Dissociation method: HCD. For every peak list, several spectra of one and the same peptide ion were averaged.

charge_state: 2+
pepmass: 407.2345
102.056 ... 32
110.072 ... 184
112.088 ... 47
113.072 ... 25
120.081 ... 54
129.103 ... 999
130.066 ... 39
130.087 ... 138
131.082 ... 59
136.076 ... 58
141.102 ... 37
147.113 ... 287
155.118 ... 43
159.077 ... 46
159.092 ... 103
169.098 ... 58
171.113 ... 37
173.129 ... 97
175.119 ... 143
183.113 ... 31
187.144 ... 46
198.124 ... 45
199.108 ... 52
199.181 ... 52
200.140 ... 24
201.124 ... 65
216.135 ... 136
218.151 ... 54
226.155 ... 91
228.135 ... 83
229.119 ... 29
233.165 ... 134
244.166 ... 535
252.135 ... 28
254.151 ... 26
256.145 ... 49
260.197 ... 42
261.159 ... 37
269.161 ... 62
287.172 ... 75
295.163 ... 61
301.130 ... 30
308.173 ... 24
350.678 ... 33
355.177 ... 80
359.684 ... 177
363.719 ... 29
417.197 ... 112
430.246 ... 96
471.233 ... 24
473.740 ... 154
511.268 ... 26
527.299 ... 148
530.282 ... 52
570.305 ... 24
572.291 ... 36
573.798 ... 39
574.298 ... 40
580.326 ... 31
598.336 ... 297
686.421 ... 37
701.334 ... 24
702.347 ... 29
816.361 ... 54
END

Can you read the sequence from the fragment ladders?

The precursor appears at m/z 407.2345 with charge 2+; its neutral mass is 812.454 Da.

y series from the C-terminal end, starting value H2O + H+ (19.018):
y1 147.113: +128.095 = K
y2 244.166: +97.053 = P
y3 430.246: +186.080 = W
y4 527.299: +97.053 = P
y5 598.336: +71.037 = A
Step from the final y ion to the whole peptide (MH+): 215.13 = a gap that fits K + S (order open)

Series: b; read from: N-terminus; start: a proton (1.007):
b2 216.135: +215.128 = a gap that fits K + S (order open)
b3 287.172: +71.037 = A
b5 570.305: +283.133 = a gap that fits P + W (order open)
From: last b ion; to: whole peptide (MH+ - H2O); difference: 225.15 = a gap that fits K + P (order open)

What the steps support is [gap 215.128]APWPK; they leave the rest open.

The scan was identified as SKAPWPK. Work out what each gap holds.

Gap 215.128 -> SK (215.127)
Its calculated mass is 812.454 Da, and the precursor gives 812.454.

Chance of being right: 0.99
Peak annotations: 129.103 = y1-18, 130.087 = y1-17, 147.113 = y1, 159.092 = imm(W), 198.124 = b2-18, 199.108 = b2-17, 216.135 = b2, 226.155 = y2-18, 244.166 = y2, 269.161 = b3-18, 287.172 = b3, 355.177 = internal APW, 363.719 = y6(2+), 430.246 = y3, 527.299 = y4, 570.305 = b5, 598.336 = y5